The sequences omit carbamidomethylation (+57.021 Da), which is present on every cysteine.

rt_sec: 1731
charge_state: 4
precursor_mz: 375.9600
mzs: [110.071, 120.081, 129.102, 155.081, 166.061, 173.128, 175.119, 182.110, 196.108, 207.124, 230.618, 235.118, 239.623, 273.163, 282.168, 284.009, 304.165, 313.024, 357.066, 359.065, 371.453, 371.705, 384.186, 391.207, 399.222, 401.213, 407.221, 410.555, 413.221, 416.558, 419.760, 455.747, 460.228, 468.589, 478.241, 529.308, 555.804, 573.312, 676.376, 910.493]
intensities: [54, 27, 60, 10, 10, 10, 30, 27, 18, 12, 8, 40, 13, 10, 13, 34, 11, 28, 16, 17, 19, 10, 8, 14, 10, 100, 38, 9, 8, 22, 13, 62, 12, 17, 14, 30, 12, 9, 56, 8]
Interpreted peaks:
mz,ion
175.119,y1 +R
401.213,y3 +PE
529.308,y4 +K
676.376,y5 +F
407.221,y6++ +H
910.493,y7 +P
455.747,y7++
555.804,y9++ +SL
416.558,y10+++ +H
468.589,y12+++ +GV
155.081,b2 +PG
391.207,b4 +VH
196.108,b4++
478.241,b5 +S
239.623,b5++
413.221,b8++ +LPH
384.186,y3-NH3
460.228,b5-H2O
230.618,b5-H2O++
573.312,b6-H2O
371.453,parent-H2O++++
207.124,internal PH-CO
235.118,internal PH
110.071,imm. H
120.081,imm. F
371.705,parent-H2O++++ 13C
Candidate sequences:
1. PGVHSLPHFKPER (prob. 0.90)
PTMs: none
Chemical formula: C69H105N21O17
Theoretical neutral mass: 1499.7997 Da
Error: +7.4 ppm
Bonds covered: 11 of 12
Source protein: Cyclin-dependent kinase 14 (CDK14, O94921)
Residues: 358-370
Observed mass: 1499.811 Da
Order not fixed by the main ion series: P11-E12

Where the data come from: This sample is of Homo sapiens origin. Fragmented using HCD.